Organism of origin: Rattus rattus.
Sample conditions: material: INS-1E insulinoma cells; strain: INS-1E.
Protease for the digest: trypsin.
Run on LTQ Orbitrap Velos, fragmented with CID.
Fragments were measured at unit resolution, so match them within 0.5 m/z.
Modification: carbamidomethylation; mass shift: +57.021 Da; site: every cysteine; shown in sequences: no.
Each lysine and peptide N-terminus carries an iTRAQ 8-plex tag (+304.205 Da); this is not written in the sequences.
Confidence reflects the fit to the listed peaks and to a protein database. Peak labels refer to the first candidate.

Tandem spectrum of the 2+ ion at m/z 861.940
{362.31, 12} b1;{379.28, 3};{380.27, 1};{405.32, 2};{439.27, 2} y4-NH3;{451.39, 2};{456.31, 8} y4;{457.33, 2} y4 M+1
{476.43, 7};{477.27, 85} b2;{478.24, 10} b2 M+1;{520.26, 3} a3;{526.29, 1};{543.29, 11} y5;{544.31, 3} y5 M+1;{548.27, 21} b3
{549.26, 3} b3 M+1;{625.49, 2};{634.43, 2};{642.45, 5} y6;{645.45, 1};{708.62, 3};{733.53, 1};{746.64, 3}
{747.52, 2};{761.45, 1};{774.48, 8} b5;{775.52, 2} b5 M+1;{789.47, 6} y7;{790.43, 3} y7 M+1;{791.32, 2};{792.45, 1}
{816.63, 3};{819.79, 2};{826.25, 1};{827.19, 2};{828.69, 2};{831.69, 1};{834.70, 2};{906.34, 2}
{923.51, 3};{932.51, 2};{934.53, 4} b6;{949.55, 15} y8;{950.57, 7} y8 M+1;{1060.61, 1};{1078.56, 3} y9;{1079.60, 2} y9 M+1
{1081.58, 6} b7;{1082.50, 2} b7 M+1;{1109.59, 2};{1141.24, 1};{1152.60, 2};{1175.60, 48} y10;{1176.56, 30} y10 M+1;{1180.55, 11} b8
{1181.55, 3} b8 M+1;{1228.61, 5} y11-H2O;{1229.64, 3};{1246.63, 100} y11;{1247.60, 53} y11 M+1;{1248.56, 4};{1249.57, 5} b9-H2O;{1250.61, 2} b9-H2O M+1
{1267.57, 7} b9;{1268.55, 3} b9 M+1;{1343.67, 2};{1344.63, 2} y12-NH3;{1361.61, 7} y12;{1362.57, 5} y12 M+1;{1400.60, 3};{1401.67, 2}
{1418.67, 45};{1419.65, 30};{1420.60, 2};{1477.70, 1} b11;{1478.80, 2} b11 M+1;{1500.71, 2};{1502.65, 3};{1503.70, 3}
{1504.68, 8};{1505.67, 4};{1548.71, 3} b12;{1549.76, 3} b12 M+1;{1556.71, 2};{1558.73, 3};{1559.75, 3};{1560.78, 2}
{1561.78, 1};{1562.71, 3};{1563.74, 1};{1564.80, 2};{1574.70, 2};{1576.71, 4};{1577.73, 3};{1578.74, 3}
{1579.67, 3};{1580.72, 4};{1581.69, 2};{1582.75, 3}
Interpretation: GDAPECFVSPLAR
ID confidence: confident
Other contenders: nothing close
Molecular formula: C68[13C]7H119N20[15N]O23S
Calculated mass: 1721.8714 Da
Cleavages seen: 11 of 12
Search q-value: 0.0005
Source protein: Monofunctional C1-tetrahydrofolate synthase, mitochondrial (Mthfd1l, B2GUZ3)
Position in protein: 192-204
Measured neutral mass: 1721.865 Da